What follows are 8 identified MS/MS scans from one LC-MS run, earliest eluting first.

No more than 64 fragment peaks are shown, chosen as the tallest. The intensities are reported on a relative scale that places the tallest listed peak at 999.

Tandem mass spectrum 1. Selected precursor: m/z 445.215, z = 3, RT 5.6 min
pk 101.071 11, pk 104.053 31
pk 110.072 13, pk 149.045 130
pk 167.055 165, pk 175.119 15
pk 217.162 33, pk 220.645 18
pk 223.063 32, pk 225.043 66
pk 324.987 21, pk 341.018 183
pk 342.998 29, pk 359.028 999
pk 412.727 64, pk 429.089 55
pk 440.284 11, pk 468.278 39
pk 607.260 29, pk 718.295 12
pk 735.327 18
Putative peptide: (tmt)-THMQGC(cam)QSR (prob. 0.90)
Mods: a TMT 6/10/11-plex tag on the N-terminus and carbamidomethylation on C6
Species: Rattus norvegicus
Explained peaks: 175.119 [y1], 607.260 [y5], 735.327 [y6], 468.278 [b2], 718.295 [y6-NH3], 440.284 [a2], 101.071 [Q immonium], 104.053 [M immonium], 110.072 [H immonium]

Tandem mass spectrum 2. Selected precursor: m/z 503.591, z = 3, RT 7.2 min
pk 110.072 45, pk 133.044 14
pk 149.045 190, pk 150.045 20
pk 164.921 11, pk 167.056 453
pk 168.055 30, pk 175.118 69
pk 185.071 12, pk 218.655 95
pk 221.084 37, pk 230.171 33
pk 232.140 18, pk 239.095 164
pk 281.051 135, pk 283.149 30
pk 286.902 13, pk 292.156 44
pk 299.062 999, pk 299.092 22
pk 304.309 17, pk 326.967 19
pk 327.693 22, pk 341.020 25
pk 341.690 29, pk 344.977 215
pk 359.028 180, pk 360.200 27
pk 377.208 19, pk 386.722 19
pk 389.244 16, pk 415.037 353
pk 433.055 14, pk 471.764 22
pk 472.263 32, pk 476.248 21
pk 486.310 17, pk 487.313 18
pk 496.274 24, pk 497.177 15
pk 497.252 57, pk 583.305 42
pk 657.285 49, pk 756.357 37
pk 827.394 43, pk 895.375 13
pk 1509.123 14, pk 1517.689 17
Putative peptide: (tmt)-EHSVAVC(cam)HQGR (prob. 0.90)
Mods: a TMT 6/10/11-plex tag on the N-terminus and carbamidomethylation on C7
Species: Rattus norvegicus
Explained peaks: 175.118 [y1], 232.140 [y2], 360.200 [y3], 497.252 [y4], 657.285 [y5], 756.357 [y6], 827.394 [y7], 496.274 [b2], 583.305 [b3], 292.156 [b3++], 341.690 [b4++], 377.208 [b5++], 283.149 [b3-H2O++], 110.072 [H immonium], 133.044 [C(cam) immonium], 230.171 [cleaved tag]

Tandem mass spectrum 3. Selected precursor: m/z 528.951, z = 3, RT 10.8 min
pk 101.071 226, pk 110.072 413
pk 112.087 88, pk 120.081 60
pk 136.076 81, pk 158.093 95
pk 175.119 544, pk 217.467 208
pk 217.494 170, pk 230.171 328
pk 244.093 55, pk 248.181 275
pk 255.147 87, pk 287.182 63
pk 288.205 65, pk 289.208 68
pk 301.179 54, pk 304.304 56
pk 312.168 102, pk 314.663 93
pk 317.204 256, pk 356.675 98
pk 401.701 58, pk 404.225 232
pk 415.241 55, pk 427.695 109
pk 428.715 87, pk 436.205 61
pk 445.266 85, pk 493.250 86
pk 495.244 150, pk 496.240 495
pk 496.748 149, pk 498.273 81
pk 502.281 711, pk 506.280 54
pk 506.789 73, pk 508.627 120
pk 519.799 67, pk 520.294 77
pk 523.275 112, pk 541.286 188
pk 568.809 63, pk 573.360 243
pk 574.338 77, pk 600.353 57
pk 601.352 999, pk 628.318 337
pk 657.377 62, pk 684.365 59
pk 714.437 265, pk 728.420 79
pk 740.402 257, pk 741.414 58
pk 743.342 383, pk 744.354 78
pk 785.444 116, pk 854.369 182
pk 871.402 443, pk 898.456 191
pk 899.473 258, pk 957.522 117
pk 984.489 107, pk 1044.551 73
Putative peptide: (tmt)-SQGVIQDSHTQR (prob. 0.99)
Mods: a TMT 6/10/11-plex tag on the N-terminus
Explained peaks: 175.119 [y1], 404.225 [y3], 541.286 [y4], 628.318 [y5], 314.663 [y5++], 743.342 [y6], 871.402 [y7], 436.205 [y7++], 984.489 [y8], 317.204 [b1], 445.266 [b2], 502.281 [b3], 601.352 [b4], 714.437 [b5], 957.522 [b7], 1044.551 [b8], 158.093 [y1-NH3], 854.369 [y7-NH3], 427.695 [y7-NH3++], 289.208 [a1], 573.360 [a4], 523.275 [precursor-NH3+++], 244.093 [internal-QD], 101.071 [Q immonium], 110.072 [H immonium], 112.087 [R-NH3 immonium], 230.171 [cleaved tag]

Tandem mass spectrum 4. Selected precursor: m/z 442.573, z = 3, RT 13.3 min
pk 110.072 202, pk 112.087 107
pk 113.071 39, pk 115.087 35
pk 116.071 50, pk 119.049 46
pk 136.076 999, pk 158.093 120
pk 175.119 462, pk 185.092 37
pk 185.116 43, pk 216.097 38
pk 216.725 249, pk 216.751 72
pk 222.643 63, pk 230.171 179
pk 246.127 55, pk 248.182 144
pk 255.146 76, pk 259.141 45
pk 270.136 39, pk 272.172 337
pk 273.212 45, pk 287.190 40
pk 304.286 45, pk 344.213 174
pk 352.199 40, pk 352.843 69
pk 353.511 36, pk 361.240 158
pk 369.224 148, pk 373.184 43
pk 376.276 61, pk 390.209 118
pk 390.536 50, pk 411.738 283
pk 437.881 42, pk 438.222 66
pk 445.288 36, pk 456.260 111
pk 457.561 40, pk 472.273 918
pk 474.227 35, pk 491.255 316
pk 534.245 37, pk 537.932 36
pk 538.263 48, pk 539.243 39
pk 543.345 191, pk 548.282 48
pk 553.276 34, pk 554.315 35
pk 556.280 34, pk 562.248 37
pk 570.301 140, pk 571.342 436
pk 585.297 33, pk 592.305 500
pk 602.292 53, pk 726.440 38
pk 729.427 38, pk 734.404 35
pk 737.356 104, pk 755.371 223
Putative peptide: (tmt)-GGQVYTTNTR (prob. 0.99)
Mods: a TMT 6/10/11-plex tag on the N-terminus
Explained peaks: 175.119 [y1], 390.209 [y3], 491.255 [y4], 592.305 [y5], 755.371 [y6], 287.190 [b1], 344.213 [b2], 472.273 [b3], 571.342 [b4], 734.404 [b5], 158.093 [y1-NH3], 259.141 [y2-NH3], 373.184 [y3-NH3], 474.227 [y4-NH3], 737.356 [y6-H2O], 554.315 [b4-NH3], 543.345 [a4], 216.097 [internal-TN], 112.087 [R-NH3 immonium], 136.076 [Y immonium], 230.171 [cleaved tag]

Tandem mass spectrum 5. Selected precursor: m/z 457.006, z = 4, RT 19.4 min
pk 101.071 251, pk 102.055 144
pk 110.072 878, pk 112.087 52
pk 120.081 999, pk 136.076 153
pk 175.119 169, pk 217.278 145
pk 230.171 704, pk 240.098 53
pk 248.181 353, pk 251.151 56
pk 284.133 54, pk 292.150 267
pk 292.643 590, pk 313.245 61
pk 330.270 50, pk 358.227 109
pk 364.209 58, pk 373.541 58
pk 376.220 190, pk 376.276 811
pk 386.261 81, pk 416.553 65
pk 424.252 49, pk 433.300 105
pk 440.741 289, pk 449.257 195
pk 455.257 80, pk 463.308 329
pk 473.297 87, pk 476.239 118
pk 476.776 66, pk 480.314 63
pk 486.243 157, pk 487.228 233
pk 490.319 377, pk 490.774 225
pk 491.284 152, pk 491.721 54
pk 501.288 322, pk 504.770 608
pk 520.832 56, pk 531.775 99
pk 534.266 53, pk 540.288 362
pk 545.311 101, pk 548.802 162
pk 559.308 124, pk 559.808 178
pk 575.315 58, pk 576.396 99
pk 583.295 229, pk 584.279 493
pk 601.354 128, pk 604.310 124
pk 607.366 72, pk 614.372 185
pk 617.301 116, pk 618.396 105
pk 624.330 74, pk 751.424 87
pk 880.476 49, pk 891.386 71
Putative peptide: (tmt)-GVDLHEQAQQNK(tmt) (prob. 0.99)
Mods: a TMT 6/10/11-plex tag on the N-terminus and a TMT 6/10/11-plex tag on K12
Species: Rattus norvegicus
Explained peaks: 376.276 [y1], 490.319 [y2], 386.261 [b2], 501.288 [b3], 614.372 [b4], 751.424 [b5], 376.220 [b5++], 880.476 [b6], 440.741 [b6++], 504.770 [b7++], 540.288 [b8++], 601.354 [y3-NH3], 531.775 [b8-NH3++], 473.297 [a3], 101.071 [Q immonium], 102.055 [E immonium], 110.072 [H immonium], 230.171 [cleaved tag]

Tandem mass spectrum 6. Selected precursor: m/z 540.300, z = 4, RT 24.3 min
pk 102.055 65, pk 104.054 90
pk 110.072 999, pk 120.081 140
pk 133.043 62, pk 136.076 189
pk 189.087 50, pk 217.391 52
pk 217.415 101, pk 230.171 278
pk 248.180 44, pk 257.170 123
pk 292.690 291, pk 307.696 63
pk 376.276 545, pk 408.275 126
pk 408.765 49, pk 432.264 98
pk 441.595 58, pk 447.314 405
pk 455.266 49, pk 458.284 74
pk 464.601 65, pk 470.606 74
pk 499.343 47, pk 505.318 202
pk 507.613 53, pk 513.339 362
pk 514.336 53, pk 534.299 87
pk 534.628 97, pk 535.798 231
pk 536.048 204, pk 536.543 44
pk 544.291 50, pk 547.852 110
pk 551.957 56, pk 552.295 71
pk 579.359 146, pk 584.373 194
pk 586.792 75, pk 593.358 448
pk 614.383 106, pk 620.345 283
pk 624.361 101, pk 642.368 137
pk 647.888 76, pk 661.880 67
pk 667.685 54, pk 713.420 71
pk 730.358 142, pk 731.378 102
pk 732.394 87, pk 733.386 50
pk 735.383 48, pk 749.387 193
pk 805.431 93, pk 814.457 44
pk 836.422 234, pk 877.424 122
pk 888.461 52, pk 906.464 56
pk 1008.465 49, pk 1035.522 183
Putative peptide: (tmt)-IDK(tmt)PLC(cam)HSEDEK(tmt) (prob. 0.99)
Mods: a TMT 6/10/11-plex tag on the N-terminus, a TMT 6/10/11-plex tag on K3, carbamidomethylation on C6 and a TMT 6/10/11-plex tag on K12
Explained peaks: 376.276 [y1], 505.318 [y2], 620.345 [y3], 749.387 [y4], 836.422 [y5], 458.284 [b2], 408.275 [b3++], 513.339 [b5++], 593.358 [b6++], 661.880 [b7++], 441.595 [b7+++], 470.606 [b8+++], 551.957 [b10+++], 731.378 [y4-H2O], 535.798 [precursor-H2O++++], 536.048 [precursor-NH3++++], 102.055 [E immonium], 110.072 [H immonium], 133.043 [C(cam) immonium], 230.171 [cleaved tag], 552.295 [b10+++ M+1]

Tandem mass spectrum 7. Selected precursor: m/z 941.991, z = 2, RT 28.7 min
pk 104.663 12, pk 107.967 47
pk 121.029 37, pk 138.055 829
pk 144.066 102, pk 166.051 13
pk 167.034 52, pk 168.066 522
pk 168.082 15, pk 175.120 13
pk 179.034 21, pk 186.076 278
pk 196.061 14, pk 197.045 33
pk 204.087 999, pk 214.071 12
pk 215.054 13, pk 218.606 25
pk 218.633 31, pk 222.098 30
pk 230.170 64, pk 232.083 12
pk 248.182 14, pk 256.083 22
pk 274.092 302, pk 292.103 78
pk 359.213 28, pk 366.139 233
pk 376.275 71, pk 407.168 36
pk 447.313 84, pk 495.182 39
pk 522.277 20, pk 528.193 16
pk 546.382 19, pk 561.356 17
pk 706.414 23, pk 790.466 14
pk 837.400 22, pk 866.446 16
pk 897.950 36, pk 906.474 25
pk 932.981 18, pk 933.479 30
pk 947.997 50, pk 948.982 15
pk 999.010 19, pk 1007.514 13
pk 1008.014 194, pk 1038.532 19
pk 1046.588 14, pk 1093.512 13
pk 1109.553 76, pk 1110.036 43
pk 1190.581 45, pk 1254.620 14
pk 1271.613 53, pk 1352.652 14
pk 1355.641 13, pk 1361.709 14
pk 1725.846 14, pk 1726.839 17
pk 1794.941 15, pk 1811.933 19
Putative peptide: (tmt)-EYWEQQTQNAK(tmt) (prob. 0.90)
Mods: a TMT 6/10/11-plex tag on the N-terminus and a TMT 6/10/11-plex tag on K11
Species: Rattus norvegicus
Explained peaks: 376.275 [y1], 447.313 [y2], 561.356 [y3], 790.466 [y5], 1046.588 [y7], 1361.709 [y9], 359.213 [b1], 522.277 [b2], 837.400 [b4], 1093.512 [b6], 932.981 [precursor-H2O++], 933.479 [precursor-NH3++], 230.170 [cleaved tag]

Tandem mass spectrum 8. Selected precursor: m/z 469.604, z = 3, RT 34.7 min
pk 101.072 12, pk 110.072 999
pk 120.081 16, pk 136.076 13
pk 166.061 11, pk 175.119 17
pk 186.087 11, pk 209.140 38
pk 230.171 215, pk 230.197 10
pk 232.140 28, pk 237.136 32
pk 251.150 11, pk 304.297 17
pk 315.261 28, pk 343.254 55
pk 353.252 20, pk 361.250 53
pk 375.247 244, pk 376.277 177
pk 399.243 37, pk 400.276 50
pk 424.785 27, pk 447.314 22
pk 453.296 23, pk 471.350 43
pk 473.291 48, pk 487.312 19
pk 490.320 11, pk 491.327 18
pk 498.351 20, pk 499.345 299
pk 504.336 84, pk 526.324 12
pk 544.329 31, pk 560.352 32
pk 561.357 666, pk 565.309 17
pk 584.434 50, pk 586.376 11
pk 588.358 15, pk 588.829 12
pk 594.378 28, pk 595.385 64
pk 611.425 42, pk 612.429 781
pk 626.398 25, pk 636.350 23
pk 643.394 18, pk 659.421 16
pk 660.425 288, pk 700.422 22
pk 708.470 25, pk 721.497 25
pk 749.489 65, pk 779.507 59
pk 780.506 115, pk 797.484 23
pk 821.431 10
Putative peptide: (tmt)-VSGIGGAANLYR (prob. 0.90)
Mods: a TMT 6/10/11-plex tag on the N-terminus
Explained peaks: 175.119 [y1], 565.309 [y4], 636.350 [y5], 821.431 [y8], 473.291 [b3], 586.376 [b4], 643.394 [b5], 700.422 [b6], 136.076 [Y immonium], 230.171 [cleaved tag]
Probably mixed in: (tmt)-LGVLHVGQK(tmt)/3 at m/z 470.31, with 376.277 [y1], 400.276 [b2], 499.345 [b3], 504.336 [y2], 561.357 [y3], 612.429 [b4], 660.425 [y4], 749.489 [b5], 797.484 [y5]

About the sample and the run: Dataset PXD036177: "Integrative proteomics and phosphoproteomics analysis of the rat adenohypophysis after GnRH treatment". The sample analysed here came from Rattus norvegicus. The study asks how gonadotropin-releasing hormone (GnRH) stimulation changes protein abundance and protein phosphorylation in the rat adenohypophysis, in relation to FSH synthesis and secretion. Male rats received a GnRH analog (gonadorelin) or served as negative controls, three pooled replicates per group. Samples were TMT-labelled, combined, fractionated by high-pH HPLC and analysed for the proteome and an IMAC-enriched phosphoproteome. Recorded for this sample: material: adenohypophysis; multiplexed conditions: negative control and GnRH (gonadorelin) treated. The proteins had been digested by trypsin. Mass spectrometer: Q Exactive HF. Fragmentation method: HCD.